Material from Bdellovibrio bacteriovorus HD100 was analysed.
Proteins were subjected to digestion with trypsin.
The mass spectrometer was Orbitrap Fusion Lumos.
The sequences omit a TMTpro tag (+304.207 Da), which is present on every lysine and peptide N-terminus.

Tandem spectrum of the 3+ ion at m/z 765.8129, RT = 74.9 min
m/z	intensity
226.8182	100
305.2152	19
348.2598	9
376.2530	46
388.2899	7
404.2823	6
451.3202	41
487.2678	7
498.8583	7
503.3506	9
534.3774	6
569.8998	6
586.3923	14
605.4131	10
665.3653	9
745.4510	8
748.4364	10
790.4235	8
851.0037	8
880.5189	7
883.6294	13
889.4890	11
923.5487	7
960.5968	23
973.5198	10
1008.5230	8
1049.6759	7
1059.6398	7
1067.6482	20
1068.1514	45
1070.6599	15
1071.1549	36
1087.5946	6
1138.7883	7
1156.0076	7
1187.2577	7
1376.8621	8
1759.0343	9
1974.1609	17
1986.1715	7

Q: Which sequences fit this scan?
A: APLTGNDLAAALKK
Chance of being right: 99%

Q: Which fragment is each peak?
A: [(451.3202, "y1 +K"), (883.6294, "y2 +K"), (498.8583, "y3(2+) +L"), (534.3774, "y4(2+) +A"), (1138.7883, "y5 +A"), (569.8998, "y5(2+)"), (605.4131, "y6(2+) +A"), (960.5968, "y13(2+)"), (376.2530, "b1 +A"), (586.3923, "b3 +PL"), (973.5198, "b7"), (348.2598, "a1"), (305.2152, "cleaved tag")]

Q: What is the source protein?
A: Phosphoribosylformylglycinamidine synthase subunit PurL (purL, Q6MIZ0), residues 641 to 654.

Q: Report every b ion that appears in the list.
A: b1, b3 and b7.

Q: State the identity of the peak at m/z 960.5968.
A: m/z 960.5968: y13(2+), the last 13 residues (PLTGNDLAAALKK), charge 2+.

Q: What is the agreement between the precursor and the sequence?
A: The theoretical m/z is 765.8121, which gives an error of +1.1 ppm.